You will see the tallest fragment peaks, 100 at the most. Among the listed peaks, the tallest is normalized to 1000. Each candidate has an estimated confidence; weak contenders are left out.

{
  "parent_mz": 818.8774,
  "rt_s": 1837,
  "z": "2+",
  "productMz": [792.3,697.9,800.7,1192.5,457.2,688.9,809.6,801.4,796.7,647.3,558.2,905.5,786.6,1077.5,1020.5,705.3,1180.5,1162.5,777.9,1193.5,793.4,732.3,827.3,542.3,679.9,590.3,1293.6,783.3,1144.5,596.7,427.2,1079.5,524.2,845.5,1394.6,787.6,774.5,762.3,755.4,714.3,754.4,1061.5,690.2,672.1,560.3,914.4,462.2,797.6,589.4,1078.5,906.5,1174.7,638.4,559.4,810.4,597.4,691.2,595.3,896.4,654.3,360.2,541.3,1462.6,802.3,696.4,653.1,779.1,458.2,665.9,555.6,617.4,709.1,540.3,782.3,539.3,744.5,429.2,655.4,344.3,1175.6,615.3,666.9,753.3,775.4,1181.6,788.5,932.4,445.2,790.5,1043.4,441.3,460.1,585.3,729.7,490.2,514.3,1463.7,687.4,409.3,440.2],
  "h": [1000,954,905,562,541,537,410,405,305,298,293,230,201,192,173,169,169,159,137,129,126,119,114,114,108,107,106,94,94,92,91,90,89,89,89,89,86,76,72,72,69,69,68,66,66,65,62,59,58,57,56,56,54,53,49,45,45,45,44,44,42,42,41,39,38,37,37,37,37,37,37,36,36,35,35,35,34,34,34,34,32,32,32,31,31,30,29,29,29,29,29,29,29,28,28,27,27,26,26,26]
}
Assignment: IETTN[Deamidated]GDISM[Oxidation]TPGQR - 99%
Modified residues: deamidation on N5 and oxidation on M10; Precursor error: -0.5 ppm; Explained intensity: 64%; Cleavages seen: 13 of 14; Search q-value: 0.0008; Source protein: ATPase components of ABC transporters with duplicated ATPase domains (SAMN02745229_00952, A0A1M5W8L7); Residues: 51-65; Protein's organism: Butyrivibrio fibrisolvens; Measured neutral mass: 1635.740 Da; Stretches of unproven order: G13-Q14
Labelled peaks: b3 at 344.3, y3 at 360.2, b4-H2O at 427.2, y4-NH3 at 440.2, b4 at 445.2, y4 at 457.2, y4 isotope at 458.2, y5-H2O at 540.3, y5-NH3 at 541.3, b5-H2O at 542.3, y5 at 558.2, y5 isotope at 559.4, b5 at 560.3, y11^2 at 596.7, b6 at 617.4, y12^2 at 647.3, y6-H2O at 687.4, y13-H2O^2 at 688.9, y13^2 at 697.9, y6 at 705.3, b7-H2O at 714.3, b7 at 732.3, y14^2 at 762.3, y7 at 792.3, y7 isotope at 793.4, p-H2O^2 at 809.6, b8-H2O at 827.3, b8 at 845.5, y8 at 905.5, y8 isotope at 906.5, b9-H2O at 914.4, b9 at 932.4, y9 at 1020.5, b10-H2O at 1061.5, y10 at 1077.5, y10 isotope at 1078.5, b10 at 1079.5, b11-H2O at 1162.5, b11 at 1180.5, b11 isotope at 1181.6, y11 at 1192.5, y11 isotope at 1193.5, y12 at 1293.6, y13 at 1394.6, b14 at 1462.6, b14 isotope at 1463.7

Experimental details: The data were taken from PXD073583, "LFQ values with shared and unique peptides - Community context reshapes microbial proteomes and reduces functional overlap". Sample details: medium: YCFA medium. The sample was digested using trypsin. The technique used to fragment the peptides was CID. Fragments were measured at unit resolution, so match them within 0.5 m/z.